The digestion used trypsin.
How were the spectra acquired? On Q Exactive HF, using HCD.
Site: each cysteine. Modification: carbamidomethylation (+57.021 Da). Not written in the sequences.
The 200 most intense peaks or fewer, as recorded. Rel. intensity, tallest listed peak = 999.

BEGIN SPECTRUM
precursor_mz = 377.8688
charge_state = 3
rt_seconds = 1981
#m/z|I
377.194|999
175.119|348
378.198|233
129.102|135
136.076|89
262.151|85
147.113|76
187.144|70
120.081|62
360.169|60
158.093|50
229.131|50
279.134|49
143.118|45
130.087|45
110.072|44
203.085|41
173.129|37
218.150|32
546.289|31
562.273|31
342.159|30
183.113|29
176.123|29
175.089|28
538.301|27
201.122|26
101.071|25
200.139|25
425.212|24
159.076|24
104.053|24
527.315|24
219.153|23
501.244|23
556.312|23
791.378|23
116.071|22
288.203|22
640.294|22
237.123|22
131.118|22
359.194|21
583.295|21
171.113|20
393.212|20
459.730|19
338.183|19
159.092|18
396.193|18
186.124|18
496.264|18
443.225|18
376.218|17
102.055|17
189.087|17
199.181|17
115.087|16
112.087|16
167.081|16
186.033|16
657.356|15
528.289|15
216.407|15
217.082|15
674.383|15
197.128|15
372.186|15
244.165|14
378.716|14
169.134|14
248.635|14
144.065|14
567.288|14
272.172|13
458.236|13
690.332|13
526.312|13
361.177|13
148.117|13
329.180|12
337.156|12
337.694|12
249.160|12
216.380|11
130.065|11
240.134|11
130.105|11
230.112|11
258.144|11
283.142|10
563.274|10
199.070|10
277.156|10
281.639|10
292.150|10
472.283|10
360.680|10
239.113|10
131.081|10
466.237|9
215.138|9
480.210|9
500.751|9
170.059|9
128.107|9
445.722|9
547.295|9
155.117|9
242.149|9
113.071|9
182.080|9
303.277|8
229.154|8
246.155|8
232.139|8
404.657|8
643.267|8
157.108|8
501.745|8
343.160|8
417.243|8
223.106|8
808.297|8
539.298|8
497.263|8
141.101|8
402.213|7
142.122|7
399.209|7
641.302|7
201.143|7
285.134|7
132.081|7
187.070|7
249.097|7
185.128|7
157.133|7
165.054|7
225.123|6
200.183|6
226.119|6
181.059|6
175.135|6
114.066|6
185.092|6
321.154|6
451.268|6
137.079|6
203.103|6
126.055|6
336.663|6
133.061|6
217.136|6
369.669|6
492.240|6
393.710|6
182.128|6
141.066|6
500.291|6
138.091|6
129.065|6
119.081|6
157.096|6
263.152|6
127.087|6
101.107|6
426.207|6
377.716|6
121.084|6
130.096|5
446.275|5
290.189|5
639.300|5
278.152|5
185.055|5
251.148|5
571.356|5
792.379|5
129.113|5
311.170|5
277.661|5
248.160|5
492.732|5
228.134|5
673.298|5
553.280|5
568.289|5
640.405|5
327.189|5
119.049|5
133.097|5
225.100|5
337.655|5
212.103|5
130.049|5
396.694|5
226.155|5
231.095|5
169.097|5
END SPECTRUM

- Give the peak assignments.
  y1 at 175.119, y2 at 338.183, y3 at 425.212, y4 at 562.273, y4(2+) at 281.639, y5 at 690.332, y6 at 791.378, y6(2+) at 396.193, b2 at 242.149, y1-H2O at 157.108, y1-NH3 at 158.093, y2-NH3 at 321.154, y5-H2O(2+) at 336.663, y5-NH3(2+) at 337.156, y8-H2O(2+) at 500.751, y8-NH3(2+) at 501.244, b2-NH3 at 225.123, int QVT-H2O at 311.170, int QVT at 329.180, int VTQH at 466.237, Imm-Q at 101.071, Imm-H at 110.072, Imm-R-NH3 at 112.087, Imm-R at 129.113, Imm-Y at 136.076, Imm-Y 13C at 137.079, y1 13C at 176.123, y5-NH3(2+) 13C at 337.655, y6(2+) 13C at 396.694, y8-NH3(2+) 13C at 501.745, y4 13C at 563.274, y6 13C at 792.379

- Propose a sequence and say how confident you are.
  LQVTQHSYR
How sure: secure

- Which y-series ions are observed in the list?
  y1, y2, y3, y4, y5 and y6.

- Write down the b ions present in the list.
  b2.

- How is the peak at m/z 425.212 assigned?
  m/z 425.212: y3, the last 3 residues (SYR), charge 1+.